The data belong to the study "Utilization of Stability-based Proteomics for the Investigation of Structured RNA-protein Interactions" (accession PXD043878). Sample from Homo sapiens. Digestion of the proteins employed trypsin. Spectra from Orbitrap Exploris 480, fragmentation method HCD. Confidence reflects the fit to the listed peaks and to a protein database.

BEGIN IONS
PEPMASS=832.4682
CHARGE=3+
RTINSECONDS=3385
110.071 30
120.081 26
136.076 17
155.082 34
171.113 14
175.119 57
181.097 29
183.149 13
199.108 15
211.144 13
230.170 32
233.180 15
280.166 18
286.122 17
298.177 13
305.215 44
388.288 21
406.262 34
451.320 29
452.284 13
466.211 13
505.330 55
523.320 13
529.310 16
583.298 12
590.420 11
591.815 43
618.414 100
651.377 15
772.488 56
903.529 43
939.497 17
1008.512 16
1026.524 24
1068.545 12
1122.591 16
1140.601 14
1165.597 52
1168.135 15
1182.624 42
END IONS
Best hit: (tmtpro)-TVIPGMPTVIPPGLTREQER
Posterior probability: 90%
Formula: C104[13C]7H188N28[15N]2O32S | Source protein: Splicing factor 1 (SF1, Q15637) | Protein positions: 31-50 | Species: Homo sapiens
Ion assignments: internal-PG (155.082) | internal-GL (171.113) | y_1 (175.119) | internal-PT-H2O (181.097) | internal-IP-CO (183.149) | internal-PT (199.108) | internal-IP (211.144) | internal-PTV-H2O (280.166) | internal-PGM (286.122) | internal-PTV (298.177) | tag ion (305.215) | b_1 (406.262) | b_2 (505.330) | y_10-NH3^2 (583.298) | a_3 (590.420) | y_10^2 (591.815) | b_3 (618.414) | b_5 (772.488) | b_6 (903.529) | y_17^2 (939.497) | y_9-NH3 (1068.545) | y_10-NH3 (1165.597) | y_10 (1182.624)